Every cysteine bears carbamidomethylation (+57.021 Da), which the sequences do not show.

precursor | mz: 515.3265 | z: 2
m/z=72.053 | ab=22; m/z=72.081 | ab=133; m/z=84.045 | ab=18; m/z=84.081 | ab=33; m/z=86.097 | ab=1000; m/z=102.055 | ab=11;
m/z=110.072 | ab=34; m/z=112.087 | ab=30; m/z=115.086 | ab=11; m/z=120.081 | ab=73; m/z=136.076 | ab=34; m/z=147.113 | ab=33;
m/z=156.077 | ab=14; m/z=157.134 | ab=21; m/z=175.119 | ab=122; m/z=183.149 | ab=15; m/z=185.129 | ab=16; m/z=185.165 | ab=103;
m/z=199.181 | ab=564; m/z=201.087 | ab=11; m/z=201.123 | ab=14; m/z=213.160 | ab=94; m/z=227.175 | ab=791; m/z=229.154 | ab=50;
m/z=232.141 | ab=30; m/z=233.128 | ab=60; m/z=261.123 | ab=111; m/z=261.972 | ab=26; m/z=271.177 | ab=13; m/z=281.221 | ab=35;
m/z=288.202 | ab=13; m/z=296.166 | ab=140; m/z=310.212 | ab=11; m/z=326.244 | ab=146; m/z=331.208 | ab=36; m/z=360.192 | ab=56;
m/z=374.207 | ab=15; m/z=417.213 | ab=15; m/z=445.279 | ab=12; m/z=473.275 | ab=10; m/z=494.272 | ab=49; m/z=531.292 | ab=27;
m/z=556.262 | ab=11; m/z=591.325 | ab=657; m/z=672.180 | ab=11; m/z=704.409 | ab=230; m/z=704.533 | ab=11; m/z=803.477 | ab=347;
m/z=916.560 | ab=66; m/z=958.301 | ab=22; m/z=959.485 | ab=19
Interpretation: ILVLPYVGR [99%]
Modifications: none | Molecular formula: C50H84N12O11 | Matched intensity: 89% | Cleavages seen: 8 of 8 | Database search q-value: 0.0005 | Protein match: Serpin B6 (SERPINB6, A0A8C0T7M8) | Protein positions: 238-246 | Residues whose order the peaks leave open: none
Interpreted peaks:
  86.10 immonium L/I
  227.18 b2
  591.33 y5
  199.18 a2
  803.48 y7
  704.41 y6
  326.24 b3
  296.17 y5²⁺
  72.08 immonium V
  175.12 y1
  261.12 internal-PY
  185.17 internal-LV-CO
  213.16 internal-LV
  916.56 y8
  233.13 internal-PY-CO
  360.19 internal-PYV
  494.27 y4
  331.21 y3
  136.08 immonium Y
  112.09 immonium R-NH3
  232.14 y2
  417.21 internal-PYVG
  374.21 internal-LPY
  310.21 internal-VLP
  473.28 internal-VLPY

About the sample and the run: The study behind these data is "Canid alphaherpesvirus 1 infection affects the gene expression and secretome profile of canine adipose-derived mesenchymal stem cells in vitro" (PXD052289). In terms of species, the sample is from Canis lupus familiaris. Sample details: material: secretome (conditioned medium) of adipose-derived mesenchymal stem cells; medium: DMEM low glucose. Protease for the digest: trypsin. Acquired on Q Exactive Plus.